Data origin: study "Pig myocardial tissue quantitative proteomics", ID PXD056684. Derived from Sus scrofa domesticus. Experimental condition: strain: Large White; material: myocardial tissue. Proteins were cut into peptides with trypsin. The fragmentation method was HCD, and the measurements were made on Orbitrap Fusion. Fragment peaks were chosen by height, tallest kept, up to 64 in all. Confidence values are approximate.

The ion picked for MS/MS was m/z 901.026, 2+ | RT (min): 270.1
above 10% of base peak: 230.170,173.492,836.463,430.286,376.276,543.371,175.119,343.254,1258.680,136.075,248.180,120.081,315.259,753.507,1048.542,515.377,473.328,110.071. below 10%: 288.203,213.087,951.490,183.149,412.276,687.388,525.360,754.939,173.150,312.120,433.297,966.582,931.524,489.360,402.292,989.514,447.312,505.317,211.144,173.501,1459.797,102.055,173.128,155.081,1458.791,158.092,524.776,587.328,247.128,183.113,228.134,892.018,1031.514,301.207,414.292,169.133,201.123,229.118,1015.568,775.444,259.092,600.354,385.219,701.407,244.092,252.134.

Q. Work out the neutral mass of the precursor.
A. It is 1800.037 Da, since (m/z − 1.00728) × 2 gives that value.

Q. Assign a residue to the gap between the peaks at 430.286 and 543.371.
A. The residue mass of leucine or isoleucine (L/I) is 113.084, which matches the gap of 113.085.

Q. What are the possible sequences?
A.
1. (+229.16)-ISLPLPN(+0.98)FSSLNLR (near certain)

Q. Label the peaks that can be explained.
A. 120.081 [Imm-F]; 158.092 [y1-NH3]; 173.128 [int SL-CO]; 175.119 [y1]; 183.113 [int SL-H2O]; 183.149 [int LP-CO]; 201.123 [int SL]; 211.144 [int LP]; 213.087 [int PN(+0.98)]; 228.134 [int LN]; 230.170 [cleaved tag]; 288.203 [y2]; 315.259 [a1]; 343.254 [b1]; 385.219 [y3-NH3]; 402.292 [a2]; 412.276 [b2-H2O]; 430.286 [b2]; 515.377 [a3]; 524.776 [y9^2]; 525.360 [b3-H2O]; 543.371 [b3]; 753.507 [b5]; 836.463 [y7]; 892.018 [precursor-H2O^2]; 951.490 [y8]; 1031.514 [y9-NH3]; 1048.542 [y9]; 1258.680 [y11]; 1458.791 [y13]; 1459.797 [y13 iso1]

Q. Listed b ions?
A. b1, b2, b3 and b5.

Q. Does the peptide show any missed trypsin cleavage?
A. Count: 0.